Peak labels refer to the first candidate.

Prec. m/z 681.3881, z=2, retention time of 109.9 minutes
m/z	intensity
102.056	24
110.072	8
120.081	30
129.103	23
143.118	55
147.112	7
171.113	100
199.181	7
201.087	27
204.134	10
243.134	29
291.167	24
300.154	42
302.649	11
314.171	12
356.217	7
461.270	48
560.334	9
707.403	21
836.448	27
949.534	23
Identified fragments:
- 171.11: b2
- 143.12: a2
- 461.27: y5
- 300.15: b3
- 120.08: Imm-F
- 243.13: internal EL
- 201.09: internal AE
- 836.45: y8
- 291.17: y3
- 102.06: Imm-E
- 949.53: y9
- 129.10: y1-H2O
- 707.40: y7
- 314.17: internal AEL
- 204.13: y2
- 560.33: y6
- 356.22: internal ELL
- 147.11: y1
Leading candidate: VAELLEFVGLSGK (99%)
Modifications: none | Calculated mass: 1360.7602 Da | Intensity explained: 95% | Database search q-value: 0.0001 | Stretches of unproven order: V1-A2, G9-L10

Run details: Origin (species): Microbacterium sp. LEw-1055. Experimental condition: strain: Viu22. The protease used was trypsin. Instrument | Q Exactive HF.